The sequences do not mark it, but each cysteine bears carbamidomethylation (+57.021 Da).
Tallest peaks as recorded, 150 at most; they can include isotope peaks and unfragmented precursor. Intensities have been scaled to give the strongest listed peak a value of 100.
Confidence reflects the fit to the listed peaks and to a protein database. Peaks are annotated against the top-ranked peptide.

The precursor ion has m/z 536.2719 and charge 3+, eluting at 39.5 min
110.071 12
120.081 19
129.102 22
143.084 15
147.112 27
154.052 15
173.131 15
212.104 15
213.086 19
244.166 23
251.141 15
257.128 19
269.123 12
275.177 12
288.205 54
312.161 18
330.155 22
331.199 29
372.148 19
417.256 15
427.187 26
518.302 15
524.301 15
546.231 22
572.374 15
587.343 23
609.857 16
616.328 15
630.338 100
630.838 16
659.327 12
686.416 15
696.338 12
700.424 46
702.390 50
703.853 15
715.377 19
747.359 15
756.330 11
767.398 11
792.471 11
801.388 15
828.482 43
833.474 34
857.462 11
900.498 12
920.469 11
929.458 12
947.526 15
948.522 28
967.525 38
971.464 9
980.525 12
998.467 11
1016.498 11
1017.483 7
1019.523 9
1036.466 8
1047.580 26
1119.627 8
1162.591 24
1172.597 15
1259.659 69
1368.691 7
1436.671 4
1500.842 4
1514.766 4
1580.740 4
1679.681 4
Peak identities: y1 147.11 | y2 244.17 | y3 331.20 | y5 572.37 | y6 686.42 | y7 833.47 | y8 948.52 | y9 1047.58 | y9^2 524.30 | y10 1162.59 | y11 1259.66 | y11^2 630.34 | y12^2 703.85 | y13^2 747.36 | y1-18 129.10 | b7-18 756.33 | a2 173.13 | imm. F 120.08 | y11^2 iso1 630.84
Top candidate: ISM(ox)PDVDFNLKSPK
Confidence: 90%
Other candidates: none in contention
Modifications: oxidation on M3; Molecular formula: C71H115N17O23S; Bonds covered: 12 of 13; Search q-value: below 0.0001; Order taken from the database: L10-K11

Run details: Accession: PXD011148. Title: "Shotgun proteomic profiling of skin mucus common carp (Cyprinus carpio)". The origin of the sample is Cyprinus carpio. Recorded for this sample: material: skin mucus; treatment: Ichthyophthirius multifiliis exposure by cohabitation; time: 9 days post-exposure; group: exposed 9 days. Digestion of the proteins employed trypsin. Instrument | TripleTOF 5600.